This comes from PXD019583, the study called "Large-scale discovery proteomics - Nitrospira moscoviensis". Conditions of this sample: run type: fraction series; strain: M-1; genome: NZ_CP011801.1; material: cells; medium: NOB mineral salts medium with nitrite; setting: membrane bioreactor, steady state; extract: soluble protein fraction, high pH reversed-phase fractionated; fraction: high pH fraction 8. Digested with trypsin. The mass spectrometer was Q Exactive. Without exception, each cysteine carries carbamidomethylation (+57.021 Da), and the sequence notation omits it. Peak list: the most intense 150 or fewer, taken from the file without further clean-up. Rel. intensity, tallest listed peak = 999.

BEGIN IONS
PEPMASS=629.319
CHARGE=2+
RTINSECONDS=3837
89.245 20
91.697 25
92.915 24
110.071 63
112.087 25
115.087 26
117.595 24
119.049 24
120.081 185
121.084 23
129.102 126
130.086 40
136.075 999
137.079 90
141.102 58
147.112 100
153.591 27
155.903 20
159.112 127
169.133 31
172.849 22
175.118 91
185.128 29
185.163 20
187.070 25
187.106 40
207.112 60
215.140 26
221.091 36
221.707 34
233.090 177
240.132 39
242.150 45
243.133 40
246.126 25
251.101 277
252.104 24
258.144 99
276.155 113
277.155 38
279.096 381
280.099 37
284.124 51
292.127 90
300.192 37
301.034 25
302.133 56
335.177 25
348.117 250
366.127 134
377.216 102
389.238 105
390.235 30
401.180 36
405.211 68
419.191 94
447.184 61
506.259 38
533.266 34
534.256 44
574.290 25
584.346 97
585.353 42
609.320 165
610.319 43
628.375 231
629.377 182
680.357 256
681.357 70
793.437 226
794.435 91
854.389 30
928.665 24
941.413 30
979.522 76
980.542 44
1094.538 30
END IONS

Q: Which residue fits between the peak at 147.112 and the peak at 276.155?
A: The distance between the peaks is 129.043, which fits the residue mass of glutamate (E), 129.043.

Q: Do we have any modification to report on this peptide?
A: No modification to report.

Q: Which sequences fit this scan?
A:
- YDSVIAGYLEK [99%]

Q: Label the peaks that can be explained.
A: 147.112 [y(1) +K], 276.155 [y(2) +E], 389.238 [y(3) +L], 609.320 [y(5) +GY], 680.357 [y(6) +A], 793.437 [y(7) +I], 279.096 [b(2) +YD], 366.127 [b(3) +S], 129.102 [y(1)-H2O], 130.086 [y(1)-NH3], 258.144 [y(2)-H2O], 348.117 [b(3)-H2O], 447.184 [b(4)-H2O], 251.101 [a(2)], 159.112 [internal SV-CO], 185.128 [internal IA], 187.106 [internal SV], 215.140 [internal LE-CO], 221.091 [internal GY], 242.150 [internal IAG], 243.133 [internal LE], 277.155 [internal YL], 284.124 [internal DSV-H2O], 292.127 [internal AGY], 300.192 [internal SVI], 302.133 [internal DSV], 405.211 [internal IAGY], 136.075 [Imm-Y], 137.079 [Imm-Y iso1], 252.104 [a(2) iso1], 280.099 [b(2) iso1], 610.319 [y(5) iso1], 681.357 [y(6) iso1], 794.435 [y(7) iso1]

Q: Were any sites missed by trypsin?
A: None.

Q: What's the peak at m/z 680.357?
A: Ion y(6) is the peak at m/z 680.357: the last 6 residues (AGYLEK), charge 1+.

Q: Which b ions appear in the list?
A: b2 and b3.

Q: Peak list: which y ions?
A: y1, y2, y3, y5, y6 and y7.